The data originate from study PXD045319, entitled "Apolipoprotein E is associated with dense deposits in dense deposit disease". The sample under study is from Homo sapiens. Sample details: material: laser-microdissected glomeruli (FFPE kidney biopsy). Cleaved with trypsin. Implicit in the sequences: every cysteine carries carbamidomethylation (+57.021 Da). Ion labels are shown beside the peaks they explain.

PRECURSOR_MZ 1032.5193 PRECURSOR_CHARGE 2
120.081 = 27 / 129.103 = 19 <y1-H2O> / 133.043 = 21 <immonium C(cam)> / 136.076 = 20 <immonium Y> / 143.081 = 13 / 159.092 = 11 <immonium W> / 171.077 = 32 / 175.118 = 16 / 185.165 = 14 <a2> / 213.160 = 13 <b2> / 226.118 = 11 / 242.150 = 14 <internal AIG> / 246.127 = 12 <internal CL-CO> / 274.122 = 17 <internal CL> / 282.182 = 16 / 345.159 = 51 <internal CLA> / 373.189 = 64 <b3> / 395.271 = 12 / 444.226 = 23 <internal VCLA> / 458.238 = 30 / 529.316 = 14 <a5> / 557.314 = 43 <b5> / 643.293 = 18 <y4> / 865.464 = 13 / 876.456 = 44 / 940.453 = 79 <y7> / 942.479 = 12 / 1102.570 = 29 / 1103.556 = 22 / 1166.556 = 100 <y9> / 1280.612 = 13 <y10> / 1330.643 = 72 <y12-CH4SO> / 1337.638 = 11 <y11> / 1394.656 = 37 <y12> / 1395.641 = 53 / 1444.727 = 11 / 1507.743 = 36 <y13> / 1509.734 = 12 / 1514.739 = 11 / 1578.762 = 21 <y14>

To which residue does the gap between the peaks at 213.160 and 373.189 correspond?
The difference is 160.029, which corresponds to cysteine (C) with carbamidomethylation, residue mass 160.031.

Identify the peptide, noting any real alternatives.
LVCLAIGGNPEPSLM[Oxidation]WYK (near certain)

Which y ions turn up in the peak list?
y4, y7, y9, y10, y11, y12, y13 and y14.